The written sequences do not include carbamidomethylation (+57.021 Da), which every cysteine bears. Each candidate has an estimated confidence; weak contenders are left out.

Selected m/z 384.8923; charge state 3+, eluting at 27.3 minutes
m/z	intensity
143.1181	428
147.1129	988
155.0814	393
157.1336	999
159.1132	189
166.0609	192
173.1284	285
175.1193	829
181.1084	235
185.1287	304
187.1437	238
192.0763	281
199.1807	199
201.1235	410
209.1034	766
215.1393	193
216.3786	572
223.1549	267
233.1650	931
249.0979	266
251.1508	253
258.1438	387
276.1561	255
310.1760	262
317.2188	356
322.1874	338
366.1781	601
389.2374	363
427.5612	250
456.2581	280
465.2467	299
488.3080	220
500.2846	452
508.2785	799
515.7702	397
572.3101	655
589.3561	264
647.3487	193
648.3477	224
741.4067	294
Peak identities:
147.1129	y1
276.1561	y2
389.2374	y3
488.3080	y4
589.3561	y5
366.1781	b3
465.2467	b4
258.1438	y2-H2O
647.3487	b6-H2O
201.1235	a2
Possible peptides:
* VEHVVTVLEK 99%
Monoisotopic mass: 1151.6550 Da | Error: +0.0 ppm | Intensity explained: 25% | Cleavages seen: 7 of 9 | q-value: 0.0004 | Protein: UDP-glucose ceramide glucosyltransferase-like 1 (UGGT1, A0AAA9TE87)

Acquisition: The sample was taken from Bos taurus. Conditions of this sample: material: anterior pituitary; treatment: high plane of nutrition; time: 21 weeks of age. enzyme=trypsin. Fragmentation: HCD; instrument: Q Exactive HF.